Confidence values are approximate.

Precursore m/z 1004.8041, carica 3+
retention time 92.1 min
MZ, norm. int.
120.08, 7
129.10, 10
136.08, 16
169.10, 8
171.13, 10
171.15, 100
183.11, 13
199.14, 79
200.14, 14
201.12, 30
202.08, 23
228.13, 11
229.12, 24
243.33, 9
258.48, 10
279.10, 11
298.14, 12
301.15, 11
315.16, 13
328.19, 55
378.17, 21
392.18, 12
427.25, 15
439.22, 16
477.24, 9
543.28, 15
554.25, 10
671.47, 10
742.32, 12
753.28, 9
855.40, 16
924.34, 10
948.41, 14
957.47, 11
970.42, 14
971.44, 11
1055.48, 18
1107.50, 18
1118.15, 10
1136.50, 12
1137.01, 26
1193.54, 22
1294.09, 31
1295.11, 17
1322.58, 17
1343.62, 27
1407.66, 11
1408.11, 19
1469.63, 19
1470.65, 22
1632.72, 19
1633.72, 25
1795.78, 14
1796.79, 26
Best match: VVEVSNIYDVVYYFTNHDISTDYEK - high, 99%
Mods: none
Intensity explained: 70%
Bond coverage: 14 of 24
Neutral mass: 3011.390 Da
Order not shown by the fragments: S5-I7, Y8-V11, T15-N16, S20-T21, Y23-K25
Peak labels: {"120.08": "immonium F", "129.10": "y1-H2O+", "136.08": "immonium Y", "171.15": "a2+", "183.11": "int. IS-H2O", "199.14": "b2+", "201.12": "int. IS", "202.08": "int. SN", "228.13": "int. NI", "229.12": "int. VE", "279.10": "int. YD", "301.15": "int. VSN", "315.16": "int. SNI", "328.19": "b3+", "378.17": "int. YDV", "392.18": "int. IYD", "427.25": "b4+", "439.22": "y3+", "477.24": "int. YDVV", "554.25": "y4+", "742.32": "y6+", "855.40": "y7+", "970.42": "y8+", "1107.50": "y9+", "1136.50": "y18++", "1137.01": "y18++ iso1", "1322.58": "y11+", "1407.66": "y23++", "1469.63": "y12+", "1632.72": "y13+", "1633.72": "y13+ iso1", "1795.78": "y14+", "1796.79": "y14+ iso1"}

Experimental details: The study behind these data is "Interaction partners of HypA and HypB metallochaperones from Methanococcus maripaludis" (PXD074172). Sampled organism(s): Methanococcus maripaludis. Conditions of this sample: material: Strep-Tactin affinity-purified protein complexes. For digestion, trypsin was used. Spectrometer: Orbitrap Fusion Lumos.